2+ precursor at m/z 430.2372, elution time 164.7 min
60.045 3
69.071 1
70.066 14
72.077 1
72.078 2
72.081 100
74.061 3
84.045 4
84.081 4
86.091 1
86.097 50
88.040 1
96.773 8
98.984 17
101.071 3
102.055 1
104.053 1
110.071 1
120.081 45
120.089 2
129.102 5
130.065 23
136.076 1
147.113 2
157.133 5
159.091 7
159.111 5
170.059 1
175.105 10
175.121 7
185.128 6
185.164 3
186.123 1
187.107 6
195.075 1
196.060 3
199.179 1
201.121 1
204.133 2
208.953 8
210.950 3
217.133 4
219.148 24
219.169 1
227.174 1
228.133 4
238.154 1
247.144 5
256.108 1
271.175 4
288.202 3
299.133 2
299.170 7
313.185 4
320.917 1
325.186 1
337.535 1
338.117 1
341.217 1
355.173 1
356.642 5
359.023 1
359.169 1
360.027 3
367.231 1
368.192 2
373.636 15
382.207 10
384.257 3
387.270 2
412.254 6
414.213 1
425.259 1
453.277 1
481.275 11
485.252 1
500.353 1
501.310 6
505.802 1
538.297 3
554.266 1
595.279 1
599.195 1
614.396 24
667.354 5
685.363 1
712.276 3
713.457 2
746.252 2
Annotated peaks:
ion	m/z
y2+	175.105
b2+	185.128
b4+	313.185
b5+	412.254
b7+	685.363
b3-H2O+	238.154
b7-H2O+	667.354
a2+	157.133
a5+	384.257
internal AGV	228.133
internal AAGV	299.170
internal AGVW	414.213
imm. S	60.045
imm. V	72.081
imm. L/I	86.097
imm. W	159.091
Rank 1: IAAGVWSVG
Assignment confidence: 0.98
Close rivals: nothing close
Monoisotopic mass: 858.4600 Da
Bonds covered: 4 of 8
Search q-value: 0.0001
Order not fixed by the main ion series: I1-A2, A3-G4, W6-S7, V8-G9

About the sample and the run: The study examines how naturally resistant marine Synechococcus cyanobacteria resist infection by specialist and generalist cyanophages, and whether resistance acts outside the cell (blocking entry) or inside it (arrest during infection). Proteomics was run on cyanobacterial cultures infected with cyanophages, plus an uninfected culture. Experimental condition: organism: Synechococcus; treatment: cyanophage infection. Digestion was done with trypsin. Spectra were acquired by HCD fragmentation; the instrument was Q Exactive.